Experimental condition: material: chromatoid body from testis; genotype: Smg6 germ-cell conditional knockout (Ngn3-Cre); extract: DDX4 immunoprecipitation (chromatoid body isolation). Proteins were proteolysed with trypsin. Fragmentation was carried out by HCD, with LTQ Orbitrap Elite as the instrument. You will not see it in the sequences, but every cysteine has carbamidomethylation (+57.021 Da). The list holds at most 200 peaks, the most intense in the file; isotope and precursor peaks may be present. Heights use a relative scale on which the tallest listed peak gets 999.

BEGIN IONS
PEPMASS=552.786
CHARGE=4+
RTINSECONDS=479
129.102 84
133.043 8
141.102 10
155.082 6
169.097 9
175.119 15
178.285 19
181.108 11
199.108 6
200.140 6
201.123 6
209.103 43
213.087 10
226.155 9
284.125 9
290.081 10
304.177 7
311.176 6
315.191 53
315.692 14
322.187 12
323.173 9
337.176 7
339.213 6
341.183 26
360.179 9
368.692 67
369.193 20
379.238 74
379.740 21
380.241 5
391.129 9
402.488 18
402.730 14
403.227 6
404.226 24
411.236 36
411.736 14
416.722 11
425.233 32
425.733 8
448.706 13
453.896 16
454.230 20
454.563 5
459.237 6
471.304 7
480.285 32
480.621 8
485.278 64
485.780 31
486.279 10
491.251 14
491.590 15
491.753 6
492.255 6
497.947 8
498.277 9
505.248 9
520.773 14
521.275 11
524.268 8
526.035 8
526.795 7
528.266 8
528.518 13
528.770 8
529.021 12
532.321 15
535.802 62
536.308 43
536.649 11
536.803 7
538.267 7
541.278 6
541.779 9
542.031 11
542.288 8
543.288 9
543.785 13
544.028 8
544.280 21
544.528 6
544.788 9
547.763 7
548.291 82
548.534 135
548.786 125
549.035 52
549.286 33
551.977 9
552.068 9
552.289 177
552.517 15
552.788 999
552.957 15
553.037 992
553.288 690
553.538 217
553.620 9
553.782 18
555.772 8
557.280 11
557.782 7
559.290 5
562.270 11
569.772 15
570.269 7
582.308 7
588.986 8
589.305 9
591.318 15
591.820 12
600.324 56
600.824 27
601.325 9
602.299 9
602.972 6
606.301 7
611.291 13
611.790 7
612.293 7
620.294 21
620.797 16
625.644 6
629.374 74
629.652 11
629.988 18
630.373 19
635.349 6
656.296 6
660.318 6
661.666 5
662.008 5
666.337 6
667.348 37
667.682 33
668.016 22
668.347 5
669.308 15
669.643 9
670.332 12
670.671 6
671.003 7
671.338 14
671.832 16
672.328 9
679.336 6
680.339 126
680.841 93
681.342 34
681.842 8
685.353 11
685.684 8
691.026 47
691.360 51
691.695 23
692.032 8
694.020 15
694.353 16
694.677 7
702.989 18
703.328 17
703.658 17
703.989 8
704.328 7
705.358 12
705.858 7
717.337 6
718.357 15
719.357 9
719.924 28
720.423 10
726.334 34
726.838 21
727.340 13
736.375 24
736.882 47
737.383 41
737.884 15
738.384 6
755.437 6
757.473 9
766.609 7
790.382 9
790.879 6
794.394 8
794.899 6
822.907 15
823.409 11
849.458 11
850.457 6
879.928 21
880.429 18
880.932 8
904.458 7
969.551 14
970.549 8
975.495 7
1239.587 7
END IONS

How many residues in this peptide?
Residue count: 20.

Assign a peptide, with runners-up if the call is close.
HALKNGDICETPDKPKGTAR - very high, 99%

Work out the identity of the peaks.
133.043 = immonium C(cam); 175.119 = y_1; 181.108 = a_2; 199.108 = internal TP; 209.103 = b_2; 213.087 = internal PD; 226.155 = internal KP; 290.081 = internal CE; 304.177 = b_3-H2O; 311.176 = b_6²⁺; 315.191 = y_6²⁺; 315.692 = y_6²⁺+i; 322.187 = b_3; 341.183 = internal PDK; 360.179 = b_7-NH3²⁺; 368.692 = b_7²⁺; 369.193 = b_7²⁺+i; 379.238 = y_7²⁺; 379.740 = y_7²⁺+i; 380.241 = y_7²⁺+2i; 391.129 = internal CET; 404.226 = y_4; 416.722 = b_8-NH3²⁺; 425.233 = b_8²⁺; 425.733 = b_8²⁺+i; 453.896 = y_12³⁺; 454.230 = y_12³⁺+i; 454.563 = y_12³⁺+2i; 485.278 = y_9²⁺; 485.780 = y_9²⁺+i; 486.279 = y_9²⁺+2i; 491.590 = y_13³⁺; 505.248 = b_9²⁺; 526.795 = y_10-H2O²⁺; 532.321 = y_5; 535.802 = y_10²⁺; 536.308 = y_10²⁺+i; 548.534 = p-NH3⁴⁺; 548.786 = p-NH3⁴⁺+i; 549.035 = p-NH3⁴⁺+2i; 549.286 = p-NH3⁴⁺+3i; 552.788 = p⁴⁺; 553.037 = p⁴⁺+i; 553.288 = p⁴⁺+2i; 553.538 = p⁴⁺+3i; 569.772 = b_10²⁺; 570.269 = b_10²⁺+i; 591.318 = y_11-H2O²⁺; 591.820 = y_11-H2O²⁺+i; 600.324 = y_11²⁺; 600.824 = y_11²⁺+i; 601.325 = y_11²⁺+2i; 611.291 = b_11-H2O²⁺; 611.790 = b_11-H2O²⁺+i; 612.293 = b_11-H2O²⁺+2i; 620.294 = b_11²⁺; 620.797 = b_11²⁺+i; 629.374 = y_6; 629.652 = y_17³⁺; 629.988 = y_17³⁺+i; 630.373 = y_6+i; 667.348 = y_18³⁺; 667.682 = y_18³⁺+i; 668.016 = y_18³⁺+2i; 668.347 = y_18³⁺+3i; 671.338 = y_12-H2O²⁺; 671.832 = y_12-NH3²⁺; 672.328 = y_12-NH3²⁺+i; 680.339 = y_12²⁺; 680.841 = y_12²⁺+i; 681.342 = y_12²⁺+2i; 681.842 = y_12²⁺+3i; 691.026 = y_19³⁺; 691.360 = y_19³⁺+i; 691.695 = y_19³⁺+2i; 692.032 = y_19³⁺+3i; 726.334 = b_13²⁺; 726.838 = b_13²⁺+i; 727.340 = b_13²⁺+2i; 736.375 = b_7; 736.882 = y_13²⁺; 737.383 = y_13²⁺+i; 737.884 = y_13²⁺+2i; 738.384 = y_13²⁺+3i; 757.473 = y_7; 790.382 = b_14²⁺; 790.879 = b_14²⁺+i; 794.394 = y_14²⁺; 794.899 = y_14²⁺+i; 822.907 = y_15²⁺; 823.409 = y_15²⁺+i; 849.458 = b_8; 850.457 = b_8+i; 879.928 = y_16²⁺; 880.429 = y_16²⁺+i; 880.932 = y_16²⁺+2i; 969.551 = y_9; 970.549 = y_9+i; 1239.587 = b_11

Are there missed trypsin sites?
2, located after K4 and K16.

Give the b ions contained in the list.
b2, b3, b6, b7, b8, b9, b10, b11, b13 and b14.